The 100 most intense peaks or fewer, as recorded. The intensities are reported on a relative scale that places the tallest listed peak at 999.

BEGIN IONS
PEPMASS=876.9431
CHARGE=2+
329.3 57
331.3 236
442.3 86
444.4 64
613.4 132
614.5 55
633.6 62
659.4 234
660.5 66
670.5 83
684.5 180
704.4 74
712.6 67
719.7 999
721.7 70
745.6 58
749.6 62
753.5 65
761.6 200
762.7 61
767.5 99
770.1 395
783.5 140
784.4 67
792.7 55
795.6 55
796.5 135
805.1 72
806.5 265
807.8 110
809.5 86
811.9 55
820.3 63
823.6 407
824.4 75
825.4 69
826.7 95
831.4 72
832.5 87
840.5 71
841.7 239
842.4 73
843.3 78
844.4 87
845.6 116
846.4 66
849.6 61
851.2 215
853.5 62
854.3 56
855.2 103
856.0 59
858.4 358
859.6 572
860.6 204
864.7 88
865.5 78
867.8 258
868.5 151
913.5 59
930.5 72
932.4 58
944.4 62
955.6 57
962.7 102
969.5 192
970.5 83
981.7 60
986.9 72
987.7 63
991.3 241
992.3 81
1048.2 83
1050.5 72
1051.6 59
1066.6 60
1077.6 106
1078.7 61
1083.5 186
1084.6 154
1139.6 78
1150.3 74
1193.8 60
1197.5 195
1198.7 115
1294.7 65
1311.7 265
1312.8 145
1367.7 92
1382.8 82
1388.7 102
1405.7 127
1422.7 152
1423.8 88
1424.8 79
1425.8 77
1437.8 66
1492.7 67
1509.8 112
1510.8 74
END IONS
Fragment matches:
| m/z | ion |
|---|---|
| 329.3 | b3 |
| 331.3 | y3 |
| 442.3 | b4 |
| 444.4 | y4 |
| 659.4 | y6 |
| 660.5 | y6 M+1 |
| 670.5 | b6 |
| 767.5 | b7-NH3 |
| 770.1 | y13++ |
| 806.5 | y7 |
| 826.7 | y14++ |
| 930.5 | b8-NH3 |
| 969.5 | y8 |
| 970.5 | y8 M+1 |
| 1077.6 | b9-NH3 |
| 1078.7 | b9-NH3 M+1 |
| 1083.5 | y9 |
| 1084.6 | y9 M+1 |
| 1197.5 | y10 |
| 1198.7 | y10 M+1 |
| 1294.7 | y11-NH3 |
| 1311.7 | y11 |
| 1312.8 | y11 M+1 |
| 1405.7 | b12-NH3 |
| 1422.7 | b12 |
| 1423.8 | b12 M+1 |
| 1492.7 | b13-NH3 |
| 1509.8 | b13 |
| 1510.8 | b13 M+1 |
Leading candidate: TLNLNNNYFSQISPK (confidence 0.90)
Mods: none
Molecular formula: C78H121N21O25
Calculated mass: 1751.8842 Da
Mass error: -7.2 ppm
Bond coverage: 12 of 14
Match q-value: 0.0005
Order taken from the database: S10-Q11, P14-K15

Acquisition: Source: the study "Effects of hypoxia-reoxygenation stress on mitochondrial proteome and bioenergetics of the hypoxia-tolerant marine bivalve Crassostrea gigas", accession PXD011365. The sample originates from Magallana gigas. Recorded for this sample: material: gill mitochondria; extract: phosphoprotein-enriched mitochondrial proteins. The digestion used trypsin. Expect fragment mass errors of up to 0.5 m/z.